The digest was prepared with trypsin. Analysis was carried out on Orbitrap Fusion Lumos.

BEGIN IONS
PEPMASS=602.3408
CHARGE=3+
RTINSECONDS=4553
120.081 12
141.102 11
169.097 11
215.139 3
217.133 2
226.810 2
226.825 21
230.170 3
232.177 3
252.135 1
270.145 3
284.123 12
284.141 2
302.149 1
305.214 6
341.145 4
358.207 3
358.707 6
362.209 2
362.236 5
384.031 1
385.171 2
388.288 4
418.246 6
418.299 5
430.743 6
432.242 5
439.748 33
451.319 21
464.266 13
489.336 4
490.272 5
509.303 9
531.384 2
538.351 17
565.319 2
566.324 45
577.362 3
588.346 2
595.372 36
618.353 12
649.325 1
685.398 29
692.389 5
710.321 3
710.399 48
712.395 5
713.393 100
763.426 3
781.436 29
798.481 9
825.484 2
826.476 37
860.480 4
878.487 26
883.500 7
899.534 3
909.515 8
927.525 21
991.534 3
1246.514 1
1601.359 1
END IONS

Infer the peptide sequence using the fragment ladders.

Precursor m/z 602.3408, charge 3+, neutral mass 1804.001 Da.

y ladder from the C-terminus, baseline water + proton = 19.018:
y1 451.319: +432.301 = K(+304.21)
y2 538.351: +87.032 = S
y3 595.372: +57.021 = G
y4 710.399: +115.027 = D
y5 781.436: +71.037 = A
y6 878.487: +97.051 = P
End of the y ladder to MH+: 926.52 = a stretch of undetermined residues

b ladder, starting at 1.007 for a proton, read from the N-terminus:
b1 362.236: +361.229 = G with the terminal +304.21
b2 509.303: +147.067 = F
b3 566.324: +57.021 = G
b4 713.393: +147.069 = F
b5 826.476: +113.083 = L/I
b6 927.525: +101.049 = T

The match is (+304.21)-GFGFITPADGSK(+304.21) (calculated mass 1804.002 Da). The mass differences alone cannot distinguish L from I.

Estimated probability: 99%
Peaks accounted for:
120.081	F immonium
141.102	PA-CO internal
169.097	PA internal
215.139	IT internal
252.135	TPA-H2O internal
270.145	TPA internal
284.123	PAD internal
305.214	tag ion
341.145	PADG internal
362.209	FIT internal
362.236	b1
385.171	TPAD internal
430.743	y6-H2O^2+
439.748	y6^2+
451.319	y1
490.272	y7^2+
509.303	b2
538.351	y2
566.324	b3
577.362	y3-H2O
595.372	y3
685.398	a4
692.389	y4-H2O
710.399	y4
713.393	b4
763.426	y5-H2O
781.436	y5
798.481	a5
826.476	b5
860.480	y6-H2O
878.487	y6
899.534	a6
909.515	b6-H2O
927.525	b6